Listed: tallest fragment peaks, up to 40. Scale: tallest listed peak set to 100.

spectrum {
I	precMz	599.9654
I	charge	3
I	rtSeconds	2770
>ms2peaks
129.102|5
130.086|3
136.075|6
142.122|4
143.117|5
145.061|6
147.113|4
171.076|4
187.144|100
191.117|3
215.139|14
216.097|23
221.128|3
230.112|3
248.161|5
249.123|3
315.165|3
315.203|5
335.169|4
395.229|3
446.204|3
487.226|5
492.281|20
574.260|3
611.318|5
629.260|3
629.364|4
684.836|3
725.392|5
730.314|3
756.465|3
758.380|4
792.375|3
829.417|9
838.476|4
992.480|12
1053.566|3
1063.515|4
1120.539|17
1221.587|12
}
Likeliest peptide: TISGAFTGAYAEHPFTK
Confidence in the match: near certain, 99%
Modified residues: none | Chemical formula: C83H120N20O25 | Share of listed intensity explained: 79% | Bonds covered: 12 of 16 | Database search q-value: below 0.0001 | Precursor neutral mass: 1796.874 Da
Annotated peaks: a2 at 187.14 | int(SGA) at 216.10 | y4 at 492.28 | y10 at 1120.54 | b2 at 215.14 | y8 at 992.48 | y11 at 1221.59 | y7 at 829.42 | immonium Y at 136.08 | int(SG) at 145.06 | y1-18 at 129.10 | y2 at 248.16 | y9 at 1063.52 | y6 at 758.38 | y1 at 147.11 | int(FT) at 249.12 | int(TGA) at 230.11 | y15(2+) at 792.38 | y3 at 395.23 | int(FT-28) at 221.13 | y1-17 at 130.09 | y12(2+) at 684.84

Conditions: Biological source: Maribacter sp. MAR_2009_72. The sample: strain: MAR_2009_72 (DSM 29384); material: cells; medium: HaHa_100V with 0.3 g/L casamino acids; treatment: galactose; dose: 2 g/L; time: harvest at OD600 0.25. The sample was digested using trypsin. Spectra from Q Exactive HF, fragmentation method HCD.